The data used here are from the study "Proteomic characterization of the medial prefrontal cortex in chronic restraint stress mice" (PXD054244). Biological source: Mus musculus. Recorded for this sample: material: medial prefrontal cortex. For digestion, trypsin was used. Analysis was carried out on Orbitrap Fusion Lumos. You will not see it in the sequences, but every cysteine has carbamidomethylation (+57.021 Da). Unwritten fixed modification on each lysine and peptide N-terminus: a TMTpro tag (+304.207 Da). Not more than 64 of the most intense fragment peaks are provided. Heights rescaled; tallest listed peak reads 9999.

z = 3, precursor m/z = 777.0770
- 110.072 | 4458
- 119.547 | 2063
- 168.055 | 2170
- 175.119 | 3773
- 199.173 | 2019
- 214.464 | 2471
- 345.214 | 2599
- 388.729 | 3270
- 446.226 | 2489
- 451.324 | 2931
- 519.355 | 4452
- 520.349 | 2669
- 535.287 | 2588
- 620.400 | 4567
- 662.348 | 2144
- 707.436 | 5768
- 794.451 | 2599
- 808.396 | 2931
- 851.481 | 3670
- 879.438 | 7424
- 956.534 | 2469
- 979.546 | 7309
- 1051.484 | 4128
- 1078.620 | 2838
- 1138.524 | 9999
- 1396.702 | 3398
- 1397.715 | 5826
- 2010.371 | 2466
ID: TLTSSGQVISGDACIATSTR 99%
Modified residues: only the fixed ones
Formula: C89[13C]7H166N26[15N]2O36S
Monoisotopic mass: 2328.1916 Da
Error: +7.5 ppm
Intensity explained: 59%
Protein match: Kinesin-like protein KIF21B (Kif21b, Q9QXL1)
Measured neutral mass: 2328.209 Da
Annotated peaks:
175.12: y1
535.29: y5
808.40: y7
879.44: y8
1051.48: y10
1138.52: y11
519.36: b2
620.40: b3
707.44: b4
794.45: b5
851.48: b6
979.55: b7
1078.62: b8